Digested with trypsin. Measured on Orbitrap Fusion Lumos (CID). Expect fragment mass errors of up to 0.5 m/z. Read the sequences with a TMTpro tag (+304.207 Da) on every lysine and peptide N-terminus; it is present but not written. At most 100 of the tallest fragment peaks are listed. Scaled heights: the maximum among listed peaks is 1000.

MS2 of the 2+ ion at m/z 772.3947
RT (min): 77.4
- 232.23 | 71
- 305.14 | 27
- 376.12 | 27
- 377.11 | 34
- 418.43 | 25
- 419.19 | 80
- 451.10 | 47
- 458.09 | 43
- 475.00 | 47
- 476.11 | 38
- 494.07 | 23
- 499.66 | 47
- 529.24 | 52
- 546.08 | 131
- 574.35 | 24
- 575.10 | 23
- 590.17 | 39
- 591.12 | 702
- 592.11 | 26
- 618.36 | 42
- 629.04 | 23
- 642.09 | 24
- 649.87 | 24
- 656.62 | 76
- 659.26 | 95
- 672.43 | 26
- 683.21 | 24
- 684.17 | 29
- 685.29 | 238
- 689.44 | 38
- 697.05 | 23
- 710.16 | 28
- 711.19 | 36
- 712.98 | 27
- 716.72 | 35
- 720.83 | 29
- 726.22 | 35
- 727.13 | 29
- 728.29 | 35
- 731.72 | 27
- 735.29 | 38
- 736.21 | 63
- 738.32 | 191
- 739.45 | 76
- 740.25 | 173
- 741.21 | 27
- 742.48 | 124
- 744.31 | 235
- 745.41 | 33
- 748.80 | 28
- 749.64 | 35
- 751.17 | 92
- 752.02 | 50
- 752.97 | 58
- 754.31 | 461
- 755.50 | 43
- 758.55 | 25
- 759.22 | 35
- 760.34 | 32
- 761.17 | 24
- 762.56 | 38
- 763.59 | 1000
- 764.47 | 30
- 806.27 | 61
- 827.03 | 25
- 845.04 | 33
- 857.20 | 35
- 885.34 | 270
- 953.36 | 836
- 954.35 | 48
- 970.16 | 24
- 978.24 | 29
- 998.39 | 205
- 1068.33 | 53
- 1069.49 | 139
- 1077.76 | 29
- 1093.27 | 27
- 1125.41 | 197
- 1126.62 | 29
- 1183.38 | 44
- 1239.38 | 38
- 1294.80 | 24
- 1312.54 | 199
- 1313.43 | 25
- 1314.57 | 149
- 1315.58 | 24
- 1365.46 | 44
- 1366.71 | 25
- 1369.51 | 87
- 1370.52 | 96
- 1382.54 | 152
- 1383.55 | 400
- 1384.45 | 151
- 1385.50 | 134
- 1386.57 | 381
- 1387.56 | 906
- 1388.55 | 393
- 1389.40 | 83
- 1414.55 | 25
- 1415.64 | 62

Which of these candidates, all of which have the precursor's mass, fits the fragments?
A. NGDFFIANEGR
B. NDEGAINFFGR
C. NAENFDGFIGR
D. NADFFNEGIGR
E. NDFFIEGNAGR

Best fit: A

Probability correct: 99%
Fragment ions:
| m/z | ion |
|---|---|
| 419.19 | b1 |
| 546.08 | y5 |
| 591.12 | b3 |
| 592.11 | b3 M+1 |
| 659.26 | y6 |
| 738.32 | b4 |
| 739.45 | b4 M+1 |
| 763.59 | p-H2O 2+ |
| 806.27 | y7 |
| 885.34 | b5 |
| 953.36 | y8 |
| 954.35 | y8 M+1 |
| 998.39 | b6 |
| 1068.33 | y9 |
| 1069.49 | b7 |
| 1125.41 | y10 |
| 1312.54 | b9 |
| 1313.43 | b9 M+1 |
| 1369.51 | b10 |